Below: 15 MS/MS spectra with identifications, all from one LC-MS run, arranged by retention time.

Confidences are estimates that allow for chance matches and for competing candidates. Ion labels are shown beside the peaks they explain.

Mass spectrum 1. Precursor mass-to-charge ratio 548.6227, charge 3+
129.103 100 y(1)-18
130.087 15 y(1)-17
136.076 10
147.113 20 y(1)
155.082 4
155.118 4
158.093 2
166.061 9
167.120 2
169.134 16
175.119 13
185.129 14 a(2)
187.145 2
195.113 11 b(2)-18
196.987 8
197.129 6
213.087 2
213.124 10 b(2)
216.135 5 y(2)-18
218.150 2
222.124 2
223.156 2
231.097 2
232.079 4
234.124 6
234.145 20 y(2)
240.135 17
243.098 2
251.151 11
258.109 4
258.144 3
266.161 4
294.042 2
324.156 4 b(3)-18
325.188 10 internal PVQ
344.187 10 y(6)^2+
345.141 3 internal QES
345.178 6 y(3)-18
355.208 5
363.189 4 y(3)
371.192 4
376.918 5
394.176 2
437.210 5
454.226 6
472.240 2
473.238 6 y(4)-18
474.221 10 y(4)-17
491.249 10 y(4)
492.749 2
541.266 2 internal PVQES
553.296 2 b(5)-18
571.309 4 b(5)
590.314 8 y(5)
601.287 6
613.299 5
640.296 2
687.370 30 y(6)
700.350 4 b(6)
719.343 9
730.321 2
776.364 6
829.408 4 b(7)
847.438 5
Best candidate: (+26.02)-VSEKTEEKPVQESK [probable]
Theoretical neutral mass: 1642.8414 Da | Precursor error: +3.0 ppm | Cleavages seen: 10 of 13 | Protein match: Chemotaxis protein CheA (cheA, F7IW68) | Species: Treponema denticola | Precursor neutral mass: 1642.846 Da

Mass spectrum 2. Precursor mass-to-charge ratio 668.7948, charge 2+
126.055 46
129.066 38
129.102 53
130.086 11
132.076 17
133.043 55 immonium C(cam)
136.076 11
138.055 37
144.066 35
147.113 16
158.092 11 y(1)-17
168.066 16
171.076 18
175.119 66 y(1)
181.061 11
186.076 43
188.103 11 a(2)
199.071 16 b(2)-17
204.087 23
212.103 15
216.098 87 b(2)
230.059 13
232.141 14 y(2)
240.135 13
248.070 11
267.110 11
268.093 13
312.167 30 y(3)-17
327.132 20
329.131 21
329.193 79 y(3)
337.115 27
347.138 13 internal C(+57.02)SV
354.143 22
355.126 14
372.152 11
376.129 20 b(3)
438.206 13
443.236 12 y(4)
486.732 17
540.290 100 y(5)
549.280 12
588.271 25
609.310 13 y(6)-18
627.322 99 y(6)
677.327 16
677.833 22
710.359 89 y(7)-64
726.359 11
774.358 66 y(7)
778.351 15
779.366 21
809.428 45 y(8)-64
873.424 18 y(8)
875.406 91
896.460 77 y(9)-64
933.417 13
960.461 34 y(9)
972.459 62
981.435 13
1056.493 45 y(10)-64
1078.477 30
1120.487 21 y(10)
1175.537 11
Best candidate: TNC(+57.02)SVM(+15.99)SPNPGR selected as M+1 [confident]
Theoretical neutral mass: 1334.5707 Da | Cleavages seen: 10 of 11 | Protein match: (R)-2-hydroxyglutaryl-CoA dehydratase, beta subunit, putative (TDE_0392, Q73QQ1) | Species: Treponema denticola | Precursor neutral mass: 1335.575 Da (M+1 peak)

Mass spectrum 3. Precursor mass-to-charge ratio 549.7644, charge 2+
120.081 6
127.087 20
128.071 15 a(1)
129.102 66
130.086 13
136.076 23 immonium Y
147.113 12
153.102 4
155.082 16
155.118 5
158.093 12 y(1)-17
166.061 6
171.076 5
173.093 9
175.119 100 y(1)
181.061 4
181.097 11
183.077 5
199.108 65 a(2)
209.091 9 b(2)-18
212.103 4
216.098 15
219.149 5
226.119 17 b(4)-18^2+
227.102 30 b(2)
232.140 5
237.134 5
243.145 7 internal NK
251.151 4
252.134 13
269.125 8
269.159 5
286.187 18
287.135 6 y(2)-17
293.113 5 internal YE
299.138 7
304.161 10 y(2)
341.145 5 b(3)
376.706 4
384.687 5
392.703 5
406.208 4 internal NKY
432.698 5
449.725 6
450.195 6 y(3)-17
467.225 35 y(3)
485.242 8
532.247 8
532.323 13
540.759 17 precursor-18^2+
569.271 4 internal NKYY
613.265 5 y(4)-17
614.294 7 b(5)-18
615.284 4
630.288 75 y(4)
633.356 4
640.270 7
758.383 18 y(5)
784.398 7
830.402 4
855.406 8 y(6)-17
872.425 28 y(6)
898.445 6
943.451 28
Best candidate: (+26.02)-EANKYYER [probable]
Theoretical neutral mass: 1097.5142 Da | Precursor error: +0.1 ppm | Cleavages seen: 6 of 7 | Protein match: Iron compound ABC transporter, periplasmic iron compound-binding protein, putative (TDE_0748, Q73PP9) | Species: Treponema denticola | Precursor neutral mass: 1097.514 Da

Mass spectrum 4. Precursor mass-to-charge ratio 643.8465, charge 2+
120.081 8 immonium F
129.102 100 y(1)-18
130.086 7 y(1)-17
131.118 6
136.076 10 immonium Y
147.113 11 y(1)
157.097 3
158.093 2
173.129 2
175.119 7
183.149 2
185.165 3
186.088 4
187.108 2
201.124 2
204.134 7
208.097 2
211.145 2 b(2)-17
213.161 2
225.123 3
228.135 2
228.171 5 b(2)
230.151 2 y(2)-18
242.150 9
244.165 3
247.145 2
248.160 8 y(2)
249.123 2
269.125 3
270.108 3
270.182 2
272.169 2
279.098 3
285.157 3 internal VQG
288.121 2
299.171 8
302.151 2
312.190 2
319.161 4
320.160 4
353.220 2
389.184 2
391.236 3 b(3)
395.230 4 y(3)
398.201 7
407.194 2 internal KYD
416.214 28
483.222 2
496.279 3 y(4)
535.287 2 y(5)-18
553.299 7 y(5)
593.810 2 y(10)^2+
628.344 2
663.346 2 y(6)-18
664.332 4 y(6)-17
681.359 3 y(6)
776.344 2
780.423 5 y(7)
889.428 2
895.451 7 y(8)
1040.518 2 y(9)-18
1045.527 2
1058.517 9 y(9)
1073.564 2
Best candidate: VKYDVQGTFTK selected as M+1 [confident]
Theoretical neutral mass: 1284.6714 Da | Cleavages seen: 10 of 10 | Protein match: BppU N-terminal domain-containing protein (TDE_1148, Q73NK4) | Species: Treponema denticola | Precursor neutral mass: 1285.678 Da (M+1 peak)

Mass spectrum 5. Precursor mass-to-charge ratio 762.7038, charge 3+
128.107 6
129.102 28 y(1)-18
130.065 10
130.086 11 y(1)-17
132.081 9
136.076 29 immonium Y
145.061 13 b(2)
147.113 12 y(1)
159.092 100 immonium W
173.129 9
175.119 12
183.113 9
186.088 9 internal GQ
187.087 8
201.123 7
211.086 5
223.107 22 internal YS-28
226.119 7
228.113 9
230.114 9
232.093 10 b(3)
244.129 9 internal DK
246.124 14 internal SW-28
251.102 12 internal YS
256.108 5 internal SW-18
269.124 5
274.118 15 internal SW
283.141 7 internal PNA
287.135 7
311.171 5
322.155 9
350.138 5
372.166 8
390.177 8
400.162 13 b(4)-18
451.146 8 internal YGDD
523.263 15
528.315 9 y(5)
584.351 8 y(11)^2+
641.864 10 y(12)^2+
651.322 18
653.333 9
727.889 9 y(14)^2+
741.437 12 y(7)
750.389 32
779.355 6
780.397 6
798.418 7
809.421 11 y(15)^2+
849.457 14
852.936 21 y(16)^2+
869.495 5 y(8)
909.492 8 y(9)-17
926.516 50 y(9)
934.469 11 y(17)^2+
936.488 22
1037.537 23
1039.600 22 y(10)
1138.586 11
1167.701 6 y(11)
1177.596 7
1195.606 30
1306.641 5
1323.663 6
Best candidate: SGSWYSYGDDKIGQGRPNAVK selected as M+1 [confident]
Theoretical neutral mass: 2284.0873 Da | Cleavages seen: 14 of 20 | Protein match: Protein RecA (recA, P62221) | Species: Treponema denticola | Precursor neutral mass: 2285.090 Da (M+1 peak)

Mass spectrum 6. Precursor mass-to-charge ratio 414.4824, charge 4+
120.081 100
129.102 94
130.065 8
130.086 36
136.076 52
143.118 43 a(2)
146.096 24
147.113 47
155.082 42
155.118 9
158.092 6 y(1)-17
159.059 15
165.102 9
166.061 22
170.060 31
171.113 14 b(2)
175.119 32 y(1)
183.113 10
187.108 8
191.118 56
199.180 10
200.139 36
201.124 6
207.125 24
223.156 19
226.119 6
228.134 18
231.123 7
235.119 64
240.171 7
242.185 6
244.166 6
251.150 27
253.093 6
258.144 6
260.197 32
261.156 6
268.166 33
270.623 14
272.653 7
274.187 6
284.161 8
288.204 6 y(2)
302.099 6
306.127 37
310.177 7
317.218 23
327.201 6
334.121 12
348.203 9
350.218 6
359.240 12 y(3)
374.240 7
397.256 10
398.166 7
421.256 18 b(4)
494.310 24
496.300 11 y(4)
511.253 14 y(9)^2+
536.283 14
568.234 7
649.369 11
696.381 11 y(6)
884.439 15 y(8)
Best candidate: AVIHIVHGMAEHALR selected as M+1 [probable]
Theoretical neutral mass: 1652.8933 Da | Cleavages seen: 9 of 14 | Protein match: Hydrolase, alpha/beta fold family (TDE_2146, Q73KS1) | Species: Treponema denticola | Precursor neutral mass: 1653.900 Da (M+1 peak)

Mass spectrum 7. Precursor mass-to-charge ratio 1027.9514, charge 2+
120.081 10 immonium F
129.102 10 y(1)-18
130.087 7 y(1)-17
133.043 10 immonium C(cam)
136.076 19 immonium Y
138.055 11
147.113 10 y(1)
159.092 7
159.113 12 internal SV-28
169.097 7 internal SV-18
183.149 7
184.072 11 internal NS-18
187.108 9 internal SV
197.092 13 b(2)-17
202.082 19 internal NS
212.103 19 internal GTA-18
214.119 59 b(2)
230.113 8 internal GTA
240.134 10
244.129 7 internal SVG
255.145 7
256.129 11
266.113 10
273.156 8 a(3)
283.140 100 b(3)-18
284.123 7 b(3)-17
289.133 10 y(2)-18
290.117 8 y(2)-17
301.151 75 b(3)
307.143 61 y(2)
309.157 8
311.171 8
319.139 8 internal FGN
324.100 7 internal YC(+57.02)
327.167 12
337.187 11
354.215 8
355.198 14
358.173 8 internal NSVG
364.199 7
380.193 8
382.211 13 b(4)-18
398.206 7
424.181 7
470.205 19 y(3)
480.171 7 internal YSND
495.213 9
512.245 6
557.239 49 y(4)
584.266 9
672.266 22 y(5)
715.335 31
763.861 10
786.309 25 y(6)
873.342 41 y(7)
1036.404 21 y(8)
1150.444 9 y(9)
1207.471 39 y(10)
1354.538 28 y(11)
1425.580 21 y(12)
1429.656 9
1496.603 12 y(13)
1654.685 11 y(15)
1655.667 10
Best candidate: VNSVGTAAFGNYSNDSYC(+57.02)K selected as M+1 [confident]
Theoretical neutral mass: 2052.8847 Da | Cleavages seen: 16 of 18 | Protein match: Leucine Rich Repeat domain protein (TDE_1660, Q73M50) | Species: Treponema denticola | Precursor neutral mass: 2053.888 Da (M+1 peak)

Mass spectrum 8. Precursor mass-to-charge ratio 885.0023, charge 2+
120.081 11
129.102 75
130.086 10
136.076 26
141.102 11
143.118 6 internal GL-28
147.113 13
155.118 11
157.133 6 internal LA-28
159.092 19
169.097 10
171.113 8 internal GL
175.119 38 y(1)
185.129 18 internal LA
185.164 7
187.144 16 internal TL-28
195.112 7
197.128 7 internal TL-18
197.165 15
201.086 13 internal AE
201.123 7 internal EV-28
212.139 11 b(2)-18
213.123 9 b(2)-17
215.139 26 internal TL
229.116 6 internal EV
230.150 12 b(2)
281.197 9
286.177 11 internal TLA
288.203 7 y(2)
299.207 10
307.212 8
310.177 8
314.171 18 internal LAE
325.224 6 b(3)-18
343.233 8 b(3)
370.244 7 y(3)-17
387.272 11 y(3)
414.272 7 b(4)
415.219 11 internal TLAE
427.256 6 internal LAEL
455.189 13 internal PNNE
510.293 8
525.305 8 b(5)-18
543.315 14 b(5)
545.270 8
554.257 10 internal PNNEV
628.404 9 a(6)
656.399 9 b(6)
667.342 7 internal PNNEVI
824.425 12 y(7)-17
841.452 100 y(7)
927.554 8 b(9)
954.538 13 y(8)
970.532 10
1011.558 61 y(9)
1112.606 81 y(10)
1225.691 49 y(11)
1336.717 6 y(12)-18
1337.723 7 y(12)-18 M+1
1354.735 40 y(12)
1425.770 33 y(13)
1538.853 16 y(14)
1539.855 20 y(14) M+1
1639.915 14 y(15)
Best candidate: KTLAELTGLPNNEVIR selected as M+1 [confident]
Theoretical neutral mass: 1766.9890 Da | Cleavages seen: 12 of 15 | Protein match: Conserved domain protein (TDE_2369, Q73K53) | Species: Treponema denticola | Precursor neutral mass: 1767.990 Da (M+1 peak)

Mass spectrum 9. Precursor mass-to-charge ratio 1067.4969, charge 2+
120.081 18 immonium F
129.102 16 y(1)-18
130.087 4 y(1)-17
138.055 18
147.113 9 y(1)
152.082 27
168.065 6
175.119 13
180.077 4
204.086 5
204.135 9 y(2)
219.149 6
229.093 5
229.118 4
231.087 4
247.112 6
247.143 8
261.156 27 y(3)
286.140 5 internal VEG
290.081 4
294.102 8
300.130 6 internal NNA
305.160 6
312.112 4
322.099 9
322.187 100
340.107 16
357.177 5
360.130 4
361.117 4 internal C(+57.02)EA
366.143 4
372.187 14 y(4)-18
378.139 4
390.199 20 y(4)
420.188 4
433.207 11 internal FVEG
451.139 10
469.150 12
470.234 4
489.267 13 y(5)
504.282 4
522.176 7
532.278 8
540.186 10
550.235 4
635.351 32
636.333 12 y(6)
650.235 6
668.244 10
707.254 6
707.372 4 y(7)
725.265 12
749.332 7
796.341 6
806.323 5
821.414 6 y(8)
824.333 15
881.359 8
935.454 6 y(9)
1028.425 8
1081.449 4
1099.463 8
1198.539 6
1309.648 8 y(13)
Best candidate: (+43.01)-HC(+57.02)EAQGVGFAVNNAFVEGGK [probable]
Theoretical neutral mass: 2132.9698 Da | Precursor error: +4.4 ppm | Cleavages seen: 10 of 19 | Protein match: Formate--tetrahydrofolate ligase (fhs, Q73RR6) | Species: Treponema denticola | Precursor neutral mass: 2132.979 Da

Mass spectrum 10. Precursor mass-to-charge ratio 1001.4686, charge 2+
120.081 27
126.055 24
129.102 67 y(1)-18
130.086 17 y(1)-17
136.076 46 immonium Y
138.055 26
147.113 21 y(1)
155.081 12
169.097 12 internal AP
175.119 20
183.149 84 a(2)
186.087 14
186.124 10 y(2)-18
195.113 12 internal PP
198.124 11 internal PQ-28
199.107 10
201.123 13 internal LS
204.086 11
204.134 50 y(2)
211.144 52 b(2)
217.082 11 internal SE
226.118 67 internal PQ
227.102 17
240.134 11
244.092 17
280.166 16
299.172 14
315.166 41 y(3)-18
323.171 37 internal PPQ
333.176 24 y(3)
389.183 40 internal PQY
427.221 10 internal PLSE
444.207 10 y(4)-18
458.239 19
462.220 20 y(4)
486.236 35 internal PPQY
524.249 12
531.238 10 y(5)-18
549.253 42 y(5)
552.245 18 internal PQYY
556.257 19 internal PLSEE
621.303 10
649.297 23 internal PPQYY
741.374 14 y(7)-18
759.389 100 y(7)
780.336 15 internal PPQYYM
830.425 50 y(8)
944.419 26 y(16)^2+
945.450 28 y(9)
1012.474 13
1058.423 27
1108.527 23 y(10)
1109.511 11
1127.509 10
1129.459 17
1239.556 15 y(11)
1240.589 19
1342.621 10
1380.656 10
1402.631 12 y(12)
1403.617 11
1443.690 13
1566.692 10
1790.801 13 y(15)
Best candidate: LPPQYYMYDAPLSEEGK selected as M+1 [confident]
Theoretical neutral mass: 1999.9237 Da | Cleavages seen: 13 of 16 | Protein match: HD domain protein (TDE_1256, Q73N99) | Species: Treponema denticola | Precursor neutral mass: 2000.923 Da (M+1 peak)

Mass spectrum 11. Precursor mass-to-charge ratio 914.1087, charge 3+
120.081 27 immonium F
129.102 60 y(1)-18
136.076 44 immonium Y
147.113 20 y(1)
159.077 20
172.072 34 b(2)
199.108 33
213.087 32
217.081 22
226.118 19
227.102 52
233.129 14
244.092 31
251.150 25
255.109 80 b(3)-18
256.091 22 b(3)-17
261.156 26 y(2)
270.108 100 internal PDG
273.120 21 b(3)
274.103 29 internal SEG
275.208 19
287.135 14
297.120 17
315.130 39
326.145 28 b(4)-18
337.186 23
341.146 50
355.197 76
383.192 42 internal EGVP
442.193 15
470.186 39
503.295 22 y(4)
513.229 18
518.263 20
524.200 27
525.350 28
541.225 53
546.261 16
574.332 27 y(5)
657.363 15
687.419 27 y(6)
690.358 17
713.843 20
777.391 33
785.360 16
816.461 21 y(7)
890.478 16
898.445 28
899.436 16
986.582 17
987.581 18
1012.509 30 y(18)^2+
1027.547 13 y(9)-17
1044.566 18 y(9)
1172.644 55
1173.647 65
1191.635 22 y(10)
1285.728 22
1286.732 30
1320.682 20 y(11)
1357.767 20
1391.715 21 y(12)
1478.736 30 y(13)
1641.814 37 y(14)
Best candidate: NGTASEGVPDGIYSAEFEVELANKNK selected as M+1 [confident]
Theoretical neutral mass: 2738.3035 Da | Cleavages seen: 15 of 25 | Protein match: OmpA family protein (TDE_2028, Q73L37) | Species: Treponema denticola | Precursor neutral mass: 2739.304 Da (M+1 peak)

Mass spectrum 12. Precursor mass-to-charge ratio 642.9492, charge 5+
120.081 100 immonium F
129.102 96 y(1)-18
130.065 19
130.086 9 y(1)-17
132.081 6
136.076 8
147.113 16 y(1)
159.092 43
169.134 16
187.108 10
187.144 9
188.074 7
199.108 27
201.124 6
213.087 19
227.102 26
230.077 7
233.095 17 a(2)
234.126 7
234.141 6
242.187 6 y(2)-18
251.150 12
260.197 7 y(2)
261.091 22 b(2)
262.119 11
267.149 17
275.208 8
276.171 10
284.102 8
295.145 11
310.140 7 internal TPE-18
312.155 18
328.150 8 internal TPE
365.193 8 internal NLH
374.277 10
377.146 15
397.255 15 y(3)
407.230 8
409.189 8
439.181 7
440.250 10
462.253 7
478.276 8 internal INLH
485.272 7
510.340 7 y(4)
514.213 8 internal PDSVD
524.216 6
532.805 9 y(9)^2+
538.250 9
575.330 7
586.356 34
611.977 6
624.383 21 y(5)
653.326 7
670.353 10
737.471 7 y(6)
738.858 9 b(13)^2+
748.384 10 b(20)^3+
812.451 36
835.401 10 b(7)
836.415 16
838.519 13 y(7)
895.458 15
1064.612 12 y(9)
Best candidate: MEFKDALKPDSVDLKDVITPETINLHLK selected as M+1 [probable]
Theoretical neutral mass: 3208.7054 Da | Cleavages seen: 12 of 27 | Protein match: PTS system, IIA component (TDE_0062, Q73RM6) | Species: Treponema denticola | Precursor neutral mass: 3209.710 Da (M+1 peak)

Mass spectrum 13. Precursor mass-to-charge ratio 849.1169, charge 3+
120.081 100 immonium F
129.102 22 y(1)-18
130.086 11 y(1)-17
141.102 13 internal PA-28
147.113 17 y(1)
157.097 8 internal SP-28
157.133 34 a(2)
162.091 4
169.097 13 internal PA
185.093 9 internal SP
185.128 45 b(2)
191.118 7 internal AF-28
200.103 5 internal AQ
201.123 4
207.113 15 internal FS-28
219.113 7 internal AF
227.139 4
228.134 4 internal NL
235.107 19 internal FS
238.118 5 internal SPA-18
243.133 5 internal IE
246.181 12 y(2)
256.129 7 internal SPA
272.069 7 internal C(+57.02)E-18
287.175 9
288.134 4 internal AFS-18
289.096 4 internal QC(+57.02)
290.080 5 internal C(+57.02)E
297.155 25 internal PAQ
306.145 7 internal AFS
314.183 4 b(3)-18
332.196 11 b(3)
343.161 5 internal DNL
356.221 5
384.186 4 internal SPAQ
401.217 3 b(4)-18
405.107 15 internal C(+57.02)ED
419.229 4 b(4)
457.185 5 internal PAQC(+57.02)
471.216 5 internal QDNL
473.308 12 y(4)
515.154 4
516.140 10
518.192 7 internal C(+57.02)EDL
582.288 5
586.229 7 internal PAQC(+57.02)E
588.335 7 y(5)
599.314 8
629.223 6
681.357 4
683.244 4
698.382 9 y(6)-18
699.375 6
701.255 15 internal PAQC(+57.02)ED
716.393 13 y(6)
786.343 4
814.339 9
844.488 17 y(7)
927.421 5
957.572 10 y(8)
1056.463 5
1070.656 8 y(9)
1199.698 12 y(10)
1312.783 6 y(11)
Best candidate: LAFSPAQC(+57.02)EDLIELLKQDNLVK selected as M+1 [confident]
Theoretical neutral mass: 2543.3305 Da | Cleavages seen: 13 of 21 | Protein match: Uncharacterized protein (TDE_1642, Q73M67) | Species: Treponema denticola | Precursor neutral mass: 2544.329 Da (M+1 peak)

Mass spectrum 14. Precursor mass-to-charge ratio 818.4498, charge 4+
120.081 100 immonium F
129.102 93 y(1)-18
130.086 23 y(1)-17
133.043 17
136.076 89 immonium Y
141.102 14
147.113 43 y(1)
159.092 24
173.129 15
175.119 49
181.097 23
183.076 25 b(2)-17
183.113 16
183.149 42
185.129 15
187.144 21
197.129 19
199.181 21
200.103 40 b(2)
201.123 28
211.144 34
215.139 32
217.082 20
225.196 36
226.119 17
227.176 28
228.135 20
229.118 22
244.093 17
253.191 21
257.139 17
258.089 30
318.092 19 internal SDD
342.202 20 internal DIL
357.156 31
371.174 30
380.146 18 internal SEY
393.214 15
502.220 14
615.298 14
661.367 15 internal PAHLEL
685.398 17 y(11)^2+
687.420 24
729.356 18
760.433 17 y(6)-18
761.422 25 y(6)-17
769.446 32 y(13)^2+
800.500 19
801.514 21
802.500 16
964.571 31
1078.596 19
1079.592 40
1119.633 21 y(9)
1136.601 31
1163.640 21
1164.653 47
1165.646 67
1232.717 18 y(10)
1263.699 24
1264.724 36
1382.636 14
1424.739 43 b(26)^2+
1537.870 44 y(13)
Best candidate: AQSEYVTLIASDDILLPAHLELVINEFKK selected as M+1 [probable]
Theoretical neutral mass: 3268.7595 Da | Cleavages seen: 7 of 28 | Protein match: Glycosyl transferase, group 2 family protein (TDE_1422, Q73MT5) | Species: Treponema denticola | Precursor neutral mass: 3269.770 Da (M+1 peak)

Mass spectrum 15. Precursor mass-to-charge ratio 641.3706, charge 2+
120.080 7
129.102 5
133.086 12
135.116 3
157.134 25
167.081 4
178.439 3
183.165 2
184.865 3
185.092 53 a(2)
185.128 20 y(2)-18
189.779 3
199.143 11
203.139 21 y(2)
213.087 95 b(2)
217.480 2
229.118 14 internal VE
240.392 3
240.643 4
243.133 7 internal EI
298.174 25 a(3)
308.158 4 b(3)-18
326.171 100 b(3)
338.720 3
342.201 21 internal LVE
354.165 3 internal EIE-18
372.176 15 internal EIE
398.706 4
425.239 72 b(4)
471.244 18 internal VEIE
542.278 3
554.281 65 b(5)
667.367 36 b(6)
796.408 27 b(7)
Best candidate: (+26.02)-DALVEIEVIALA [probable]
Theoretical neutral mass: 1280.7228 Da | Precursor error: +3.0 ppm | Cleavages seen: 7 of 11 | Protein match: Endoribonuclease L-PSP, putative (TDE_2069, Q73KZ8) | Species: Treponema denticola | Precursor neutral mass: 1280.727 Da

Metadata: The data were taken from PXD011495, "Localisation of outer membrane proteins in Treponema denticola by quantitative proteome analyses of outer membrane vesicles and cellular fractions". The sample is from Treponema denticola ATCC 35405. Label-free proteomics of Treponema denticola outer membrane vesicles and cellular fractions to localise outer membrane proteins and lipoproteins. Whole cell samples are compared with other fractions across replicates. Sample conditions: strain: ATCC 35405. The peptides result from digestion with trypsin. The instrument was Q Exactive.